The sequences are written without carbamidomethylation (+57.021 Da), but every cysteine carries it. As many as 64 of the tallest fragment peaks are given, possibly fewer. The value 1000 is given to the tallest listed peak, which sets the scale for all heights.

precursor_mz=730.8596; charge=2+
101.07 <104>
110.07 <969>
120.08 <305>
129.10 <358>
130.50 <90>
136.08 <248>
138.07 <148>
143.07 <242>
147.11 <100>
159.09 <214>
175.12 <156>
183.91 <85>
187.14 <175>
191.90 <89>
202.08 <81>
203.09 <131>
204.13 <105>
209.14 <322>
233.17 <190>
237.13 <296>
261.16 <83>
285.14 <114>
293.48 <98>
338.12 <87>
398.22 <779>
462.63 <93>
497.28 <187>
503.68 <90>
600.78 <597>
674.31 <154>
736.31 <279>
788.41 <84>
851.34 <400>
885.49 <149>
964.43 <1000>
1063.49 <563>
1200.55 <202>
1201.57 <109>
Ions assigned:
y1+ 175.12
y5+ 736.31
y6+ 851.34
y7+ 964.43
y8+ 1063.49
y9+ 1200.55
y9++ 600.78
y10++ 674.31
b2+ 261.16
b3+ 398.22
b4+ 497.28
a2+ 233.17
internal HV-CO 209.14
internal HV 237.13
internal FH 285.14
imm. H 110.07
imm. F 120.08
imm. W 159.09
y9+ isotope 1201.57
Candidate: LFHVLDCTWNR - 99%
Modifications: only the fixed ones | Formula: C66H97N19O17S | Intensity explained: 73% | Organism: Homo sapiens | Stretches of unproven order: C7-N10

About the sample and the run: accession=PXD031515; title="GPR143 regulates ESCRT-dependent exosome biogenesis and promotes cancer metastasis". Sample from Homo sapiens. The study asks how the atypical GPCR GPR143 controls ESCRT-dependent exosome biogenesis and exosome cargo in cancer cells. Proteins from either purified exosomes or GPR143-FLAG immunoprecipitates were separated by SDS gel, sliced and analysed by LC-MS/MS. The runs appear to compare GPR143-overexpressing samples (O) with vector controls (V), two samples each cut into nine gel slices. Run on Q Exactive.